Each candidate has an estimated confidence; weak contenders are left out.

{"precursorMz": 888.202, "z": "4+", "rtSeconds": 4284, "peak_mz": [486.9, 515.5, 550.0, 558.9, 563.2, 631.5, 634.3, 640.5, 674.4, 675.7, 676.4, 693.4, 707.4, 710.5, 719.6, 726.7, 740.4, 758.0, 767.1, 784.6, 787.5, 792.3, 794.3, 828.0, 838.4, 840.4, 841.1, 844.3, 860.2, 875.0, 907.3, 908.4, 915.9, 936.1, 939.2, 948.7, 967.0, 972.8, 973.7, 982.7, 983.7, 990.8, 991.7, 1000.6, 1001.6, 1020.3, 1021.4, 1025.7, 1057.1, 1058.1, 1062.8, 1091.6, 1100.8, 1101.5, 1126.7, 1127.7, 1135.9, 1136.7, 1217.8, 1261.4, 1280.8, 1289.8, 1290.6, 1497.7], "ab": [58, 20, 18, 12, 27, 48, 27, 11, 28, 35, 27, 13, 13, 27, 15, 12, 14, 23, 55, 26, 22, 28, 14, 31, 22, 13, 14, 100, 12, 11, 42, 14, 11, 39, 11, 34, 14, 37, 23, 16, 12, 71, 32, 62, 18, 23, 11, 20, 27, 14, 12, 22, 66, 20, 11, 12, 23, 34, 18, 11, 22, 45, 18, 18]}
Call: [+304.2071]-LGAGALNAGSYASLEDTSDK[+304.2071]LDGTASEDGR, probability 0.99
PTMs: a TMTpro tag on the N-terminus and a TMTpro tag on K20
Calculated monoisotopic mass: 3548.7728 Da
Share of listed intensity explained: 42%
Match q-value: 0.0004
From protein: CLIP-associating protein 2 (CLASP2, O75122)
Position in protein: 395-424
Observed mass: 3548.779 Da
Order taken from the database: L1-A5, N7-A8, D16-T17, D19-L21, G23-T24, S26-R30
Peak annotations: b8(2+) 486.9 | y5 563.2 | y6 634.3 | b5 674.4 | y19(3+) 758.0 | y12(2+) 784.6 | b6 787.5 | y8 792.3 | y13(2+) 828.0 | b15(2+) 840.4 | y22(3+) 860.2 | y9 907.3 | y9 13C 908.4 | y15(2+) 936.1 | b17(2+) 948.7 | y16(2+) 1000.6 | y17(2+) 1057.1 | y18-H2O(2+) 1091.6 | y18(2+) 1100.8 | y19(2+) 1135.9 | y20(2+) 1217.8 | y21(2+) 1261.4 | y22(2+) 1289.8

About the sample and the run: The sample comes from Homo sapiens. The digest was prepared with trypsin. The mass spectrometer used was Orbitrap Eclipse, with CID as the fragmentation method. The fragment scans are low resolution (about ±0.5 m/z).